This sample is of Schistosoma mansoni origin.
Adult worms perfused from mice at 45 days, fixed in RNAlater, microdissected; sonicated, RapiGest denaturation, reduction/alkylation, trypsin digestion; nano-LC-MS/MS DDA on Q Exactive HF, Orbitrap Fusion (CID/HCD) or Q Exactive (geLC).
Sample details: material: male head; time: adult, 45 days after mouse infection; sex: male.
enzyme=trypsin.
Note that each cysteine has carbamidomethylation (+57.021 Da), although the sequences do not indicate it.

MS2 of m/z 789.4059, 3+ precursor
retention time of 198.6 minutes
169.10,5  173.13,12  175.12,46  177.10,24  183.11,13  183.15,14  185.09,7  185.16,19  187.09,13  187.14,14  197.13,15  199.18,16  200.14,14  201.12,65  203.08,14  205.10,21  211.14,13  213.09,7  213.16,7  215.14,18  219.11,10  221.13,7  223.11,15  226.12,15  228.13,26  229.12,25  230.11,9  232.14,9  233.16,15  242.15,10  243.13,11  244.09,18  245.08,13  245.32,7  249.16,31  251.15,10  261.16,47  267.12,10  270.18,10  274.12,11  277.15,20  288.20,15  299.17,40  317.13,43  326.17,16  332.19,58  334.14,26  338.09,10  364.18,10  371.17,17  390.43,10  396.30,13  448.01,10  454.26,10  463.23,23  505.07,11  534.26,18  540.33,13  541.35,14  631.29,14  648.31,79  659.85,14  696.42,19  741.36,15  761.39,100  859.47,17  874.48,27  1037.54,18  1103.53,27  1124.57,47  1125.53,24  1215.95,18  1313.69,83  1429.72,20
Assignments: {"y2+": 261.16, "y3+": 332.19, "y4+": 463.23, "y5+": 534.26, "y6+": 648.31, "y7+": 761.39, "y8+": 874.48, "y9+": 1037.54, "y10+": 1124.57, "y6-NH3+": 631.29, "internal AMA": 274.12, "internal INA": 299.17, "internal NAM": 317.13, "internal SYL": 364.18}
Call: LKIDQLDETWSYLINAMANK, probability 90%
Modified residues: none
Chemical formula: C106H168N26O33S
Theoretical neutral mass: 2365.1988 Da
Precursor mass error: -1.2 ppm
Bond coverage: 9 of 19
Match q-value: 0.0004
From protein: Spectrin alpha chain (A0A5K4F8H0)
Position in protein: 653-672
Precursor neutral mass: 2365.196 Da